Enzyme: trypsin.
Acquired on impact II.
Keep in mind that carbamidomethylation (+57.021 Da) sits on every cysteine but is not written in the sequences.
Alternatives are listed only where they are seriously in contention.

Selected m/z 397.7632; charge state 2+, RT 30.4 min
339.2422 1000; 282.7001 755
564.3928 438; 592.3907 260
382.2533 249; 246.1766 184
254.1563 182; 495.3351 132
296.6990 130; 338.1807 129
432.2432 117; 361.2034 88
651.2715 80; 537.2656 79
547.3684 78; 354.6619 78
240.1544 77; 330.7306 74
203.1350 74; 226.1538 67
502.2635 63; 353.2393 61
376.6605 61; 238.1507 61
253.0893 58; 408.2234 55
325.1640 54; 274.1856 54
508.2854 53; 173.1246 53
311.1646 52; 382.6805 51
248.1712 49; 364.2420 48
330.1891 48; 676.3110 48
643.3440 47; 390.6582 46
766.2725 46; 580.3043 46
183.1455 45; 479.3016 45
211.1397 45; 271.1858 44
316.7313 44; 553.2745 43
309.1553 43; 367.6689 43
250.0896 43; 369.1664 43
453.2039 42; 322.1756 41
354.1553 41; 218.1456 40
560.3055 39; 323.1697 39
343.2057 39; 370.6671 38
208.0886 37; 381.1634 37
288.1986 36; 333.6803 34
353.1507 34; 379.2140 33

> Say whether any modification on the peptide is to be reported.
No modifications to list.

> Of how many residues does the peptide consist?
Its length is 7 residues.

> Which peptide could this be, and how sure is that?
RPKPILA - probable

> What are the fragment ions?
{"a5+": 564.3928, "b5+": 592.3907, "b3+": 382.2533, "b2+": 254.1563, "b5++": 296.6990, "b4++": 240.1544, "y2+": 203.1350, "b6++": 353.2393, "b3-H2O+": 364.2420, "b4+": 479.3016, "y5++": 271.1858}

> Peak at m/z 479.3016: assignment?
m/z 479.3016 is labelled b4+, which refers to the first 4 residues (RPKP), charge 1+.

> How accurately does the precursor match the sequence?
With a calculated m/z of 397.7660, the error comes to -7.0 ppm.